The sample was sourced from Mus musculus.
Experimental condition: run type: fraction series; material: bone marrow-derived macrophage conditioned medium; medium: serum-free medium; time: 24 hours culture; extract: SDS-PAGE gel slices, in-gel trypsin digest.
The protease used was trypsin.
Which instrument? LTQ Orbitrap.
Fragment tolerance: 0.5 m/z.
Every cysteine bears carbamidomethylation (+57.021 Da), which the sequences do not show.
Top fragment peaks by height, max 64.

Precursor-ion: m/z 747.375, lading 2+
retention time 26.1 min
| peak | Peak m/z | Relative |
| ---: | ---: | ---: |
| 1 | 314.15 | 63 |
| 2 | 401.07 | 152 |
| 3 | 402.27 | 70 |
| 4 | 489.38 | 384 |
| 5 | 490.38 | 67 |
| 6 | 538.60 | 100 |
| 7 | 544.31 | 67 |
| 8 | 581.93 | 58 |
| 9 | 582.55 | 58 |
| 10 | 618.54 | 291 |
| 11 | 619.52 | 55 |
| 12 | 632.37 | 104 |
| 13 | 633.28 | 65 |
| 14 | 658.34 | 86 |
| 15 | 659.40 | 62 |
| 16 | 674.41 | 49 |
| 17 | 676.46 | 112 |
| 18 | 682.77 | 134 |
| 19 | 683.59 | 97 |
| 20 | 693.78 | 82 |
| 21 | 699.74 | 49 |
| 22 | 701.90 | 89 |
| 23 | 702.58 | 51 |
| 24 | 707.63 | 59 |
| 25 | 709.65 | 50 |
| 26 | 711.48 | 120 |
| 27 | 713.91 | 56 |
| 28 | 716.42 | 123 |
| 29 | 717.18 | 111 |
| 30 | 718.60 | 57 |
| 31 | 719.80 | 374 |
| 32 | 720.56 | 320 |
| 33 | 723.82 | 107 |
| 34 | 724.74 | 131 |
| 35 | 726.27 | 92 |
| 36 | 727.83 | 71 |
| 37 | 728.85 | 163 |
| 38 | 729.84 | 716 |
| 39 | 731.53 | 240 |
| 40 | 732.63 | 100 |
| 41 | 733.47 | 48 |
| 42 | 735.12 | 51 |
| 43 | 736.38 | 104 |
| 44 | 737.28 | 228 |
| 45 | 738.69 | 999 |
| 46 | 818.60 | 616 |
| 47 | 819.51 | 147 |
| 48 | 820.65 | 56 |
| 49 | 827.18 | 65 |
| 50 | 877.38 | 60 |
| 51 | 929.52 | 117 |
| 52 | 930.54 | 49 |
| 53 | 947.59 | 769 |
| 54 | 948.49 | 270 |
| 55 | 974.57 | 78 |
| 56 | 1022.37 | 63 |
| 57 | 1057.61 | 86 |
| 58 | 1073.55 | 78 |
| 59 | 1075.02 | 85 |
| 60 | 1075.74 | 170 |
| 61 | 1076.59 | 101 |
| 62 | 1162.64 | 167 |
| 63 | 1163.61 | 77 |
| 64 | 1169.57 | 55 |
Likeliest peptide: [Acetyl]-STTSKESLESNLR
P(correct): 99%
From protein: Ifit2 protein (Ifit2, Q6GTM0)
Location: 2-14
Organism: Mus musculus
Precursor neutral mass: 1492.735 Da
Peak labels: 489.38 y4+, 618.54 y5+, 731.53 y6+, 818.60 y7+, 947.59 y8+, 1075.74 y9+, 538.60 y9++, 1162.64 y10+, 581.93 y10++, 632.37 y11++, 676.46 b6+, 314.15 b3-H2O+, 658.34 b6-H2O+, 738.69 parent-H2O++, 490.38 y4+ M+1, 619.52 y5+ M+1, 732.63 y6+ M+1, 819.51 y7+ M+1, 948.49 y8+ M+1, 1076.59 y9+ M+1, 1163.61 y10+ M+1